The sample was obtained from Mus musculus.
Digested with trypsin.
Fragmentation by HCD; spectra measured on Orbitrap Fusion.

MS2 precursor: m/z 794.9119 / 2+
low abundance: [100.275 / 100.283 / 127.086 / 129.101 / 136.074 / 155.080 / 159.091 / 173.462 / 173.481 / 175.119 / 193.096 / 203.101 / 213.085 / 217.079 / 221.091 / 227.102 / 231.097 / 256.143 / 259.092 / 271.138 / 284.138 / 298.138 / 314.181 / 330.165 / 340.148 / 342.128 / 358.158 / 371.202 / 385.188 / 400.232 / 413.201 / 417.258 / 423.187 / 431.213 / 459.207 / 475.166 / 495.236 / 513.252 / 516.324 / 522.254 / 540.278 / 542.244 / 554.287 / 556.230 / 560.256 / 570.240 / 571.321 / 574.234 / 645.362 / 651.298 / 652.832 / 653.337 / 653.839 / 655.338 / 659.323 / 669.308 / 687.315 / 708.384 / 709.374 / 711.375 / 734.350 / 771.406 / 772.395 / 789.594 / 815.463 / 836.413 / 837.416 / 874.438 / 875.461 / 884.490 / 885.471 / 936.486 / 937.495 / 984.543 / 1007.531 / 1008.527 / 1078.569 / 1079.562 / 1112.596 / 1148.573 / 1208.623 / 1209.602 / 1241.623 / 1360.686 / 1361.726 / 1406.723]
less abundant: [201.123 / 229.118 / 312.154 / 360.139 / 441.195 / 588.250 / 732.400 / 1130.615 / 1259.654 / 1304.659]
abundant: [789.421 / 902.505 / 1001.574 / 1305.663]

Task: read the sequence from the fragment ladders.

At charge 2+, a precursor m/z of 794.9119 gives a neutral mass of 1587.809 Da.

y ladder from the C-terminus, baseline water + proton = 19.018:
y1 175.119: +156.101 = R
y? 417.258: +242.139 = a gap that may be E + L/I, or K + N (this step gives no order)
y? 516.324: +99.066 = V
y? 645.362: +129.038 = E
y? 732.400: +87.038 = S
y? 789.421: +57.021 = G
y? 902.505: +113.084 = L/I
y? 1001.574: +99.069 = V
y? 1130.615: +129.041 = E
y? 1259.654: +129.039 = E
Difference between MH+ and the last y ion: 329.16 = a gap, left open

From a start of one proton (1.007), the b ions read from the N-terminal end:
b2 229.118: +228.111 = a gap that may be D + L/I, or E + V, or M + P (this step gives no order)
b3 330.165: +101.047 = T
b4 459.207: +129.042 = E
b5 588.250: +129.043 = E
b6 687.315: +99.065 = V

That gives [228.111 Da]TEEVLGSEV[242.139 Da]R; these steps do not settle the rest. Each L may be isoleucine.

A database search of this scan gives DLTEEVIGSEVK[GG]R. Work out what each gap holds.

Gap 228.111 -> DL (228.111)
Gap 242.139 -> K[GG] (242.138)
Its calculated mass is 1587.810 Da, and the precursor gives 1587.809.

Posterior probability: 0.99
Explained peaks: y1 (175.119); a2 (201.123); int TE-CO (203.101); int TE-H2O (213.085); b2 (229.118); int TE (231.097); int EE (259.092); b3-H2O (312.154); b3 (330.165); int EEV-H2O (340.148); int TEE-H2O (342.128); int EEV (358.158); int TEE (360.139); y2-NH3 (400.232); y2 (417.258); a4 (431.213); b4-H2O (441.195); b4 (459.207); y3 (516.324); a5 (560.256); b5-H2O (570.240); b5 (588.250); y4 (645.362); a6 (659.323); b6-H2O (669.308); b6 (687.315); y5 (732.400); y6-H2O (771.406); y6-NH3 (772.395); y6 (789.421); y7-H2O (884.490); y7-NH3 (885.471); y7 (902.505); y8-NH3 (984.543); y8 (1001.574); y9-H2O (1112.596); y9 (1130.615); y10 (1259.654)